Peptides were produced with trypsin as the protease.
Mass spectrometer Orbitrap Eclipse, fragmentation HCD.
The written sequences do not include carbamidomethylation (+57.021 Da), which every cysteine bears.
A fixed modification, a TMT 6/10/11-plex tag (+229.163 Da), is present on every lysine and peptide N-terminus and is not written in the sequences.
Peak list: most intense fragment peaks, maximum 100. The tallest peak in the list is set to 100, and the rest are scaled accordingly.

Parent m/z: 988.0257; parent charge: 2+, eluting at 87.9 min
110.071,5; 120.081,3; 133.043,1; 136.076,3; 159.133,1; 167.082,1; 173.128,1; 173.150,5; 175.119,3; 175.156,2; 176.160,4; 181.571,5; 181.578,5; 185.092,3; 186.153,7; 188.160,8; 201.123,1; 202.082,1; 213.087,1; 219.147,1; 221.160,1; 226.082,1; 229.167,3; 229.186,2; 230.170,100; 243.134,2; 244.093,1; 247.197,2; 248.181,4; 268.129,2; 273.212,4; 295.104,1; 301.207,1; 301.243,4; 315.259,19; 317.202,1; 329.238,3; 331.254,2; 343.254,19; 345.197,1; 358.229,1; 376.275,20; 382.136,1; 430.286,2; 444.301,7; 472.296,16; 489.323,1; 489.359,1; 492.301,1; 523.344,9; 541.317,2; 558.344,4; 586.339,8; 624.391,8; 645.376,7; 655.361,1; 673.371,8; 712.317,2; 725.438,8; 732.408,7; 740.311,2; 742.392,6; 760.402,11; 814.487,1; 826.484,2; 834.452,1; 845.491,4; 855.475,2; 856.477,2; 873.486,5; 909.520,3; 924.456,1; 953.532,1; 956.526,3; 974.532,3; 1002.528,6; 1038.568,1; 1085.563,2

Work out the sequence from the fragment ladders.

Precursor neutral mass is 1974.037 Da (m/z 988.0257, charge state 2+).

y ladder, read from the C-terminal end, beginning with water plus a proton (19.018):
y1 376.275: +357.257 = K(+229.16)
y2 523.344: +147.069 = F
y3 624.391: +101.047 = T
y4 725.438: +101.047 = T
y5 826.484: +101.046 = T
From the end of the y ladder to the whole peptide (MH+): 1148.56 = unidentified residues

Stepping through the b ions from the N-terminus, beginning from a proton (1.007):
b1 343.254: +342.247 = L/I with the terminal +229.16
b2 472.296: +129.042 = E
b3 586.339: +114.043 = N
b4 673.371: +87.032 = S
b5 760.402: +87.031 = S
b6 873.486: +113.084 = L/I
b7 1002.528: +129.042 = E

From b 1002.528, y 826.484 and the neutral mass: 147.04 = M(+15.99)

The peptide comes out as LENSSLEM(ox)TTTFK, calculated mass 1974.039 Da. The steps do not tell L from I, so the letters chosen there are not shown by the ladders.

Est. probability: 99%
Matched peaks:
120.081 → imm. F
173.128 → int. SL-28
201.123 → int. SL
202.082 → int. NS
226.082 → int. EN-18
230.170 → cleaved tag
243.134 → int. LE
244.093 → int. EN
315.259 → a1
343.254 → b1
376.275 → y1
444.301 → a2
472.296 → b2
523.344 → y2
558.344 → a3
586.339 → b3
624.391 → y3
645.376 → a4
655.361 → b4-18
673.371 → b4
725.438 → y4
732.408 → a5
742.392 → b5-18
760.402 → b5
826.484 → y5
845.491 → a6
855.475 → b6-18
873.486 → b6
909.520 → y6-64
974.532 → a7
1002.528 → b7
1038.568 → y7-64
1085.563 → b8-64